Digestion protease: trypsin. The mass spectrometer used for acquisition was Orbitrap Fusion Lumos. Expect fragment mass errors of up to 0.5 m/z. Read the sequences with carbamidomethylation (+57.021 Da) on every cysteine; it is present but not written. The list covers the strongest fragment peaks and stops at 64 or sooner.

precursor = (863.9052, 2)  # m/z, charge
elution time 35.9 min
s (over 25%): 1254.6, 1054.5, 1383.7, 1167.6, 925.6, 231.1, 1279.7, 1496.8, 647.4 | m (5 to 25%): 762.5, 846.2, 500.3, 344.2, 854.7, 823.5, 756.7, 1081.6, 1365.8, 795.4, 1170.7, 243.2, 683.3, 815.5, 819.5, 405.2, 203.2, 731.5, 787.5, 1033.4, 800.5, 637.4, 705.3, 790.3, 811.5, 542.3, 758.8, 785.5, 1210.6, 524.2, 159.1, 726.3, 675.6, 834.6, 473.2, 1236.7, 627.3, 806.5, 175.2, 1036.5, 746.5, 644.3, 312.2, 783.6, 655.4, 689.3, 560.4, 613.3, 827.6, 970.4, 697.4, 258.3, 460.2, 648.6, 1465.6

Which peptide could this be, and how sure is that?
1. TELESIEYDLETER	very high

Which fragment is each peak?
175.2 → y1
203.2 → a2
231.1 → b2
344.2 → b3
405.2 → y3
473.2 → b4
542.3 → b5-18
560.4 → b5
647.4 → y5
648.6 → y5 13C
655.4 → b6-18
762.5 → y6
925.6 → y7
1036.5 → y8-18
1054.5 → y8
1167.6 → y9
1254.6 → y10
1383.7 → y11
1496.8 → y12

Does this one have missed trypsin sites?
Missed sites: 0.

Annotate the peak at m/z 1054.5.
That's y8 at m/z 1054.5, in other words the last 8 residues (EYDLETER), charge 1+.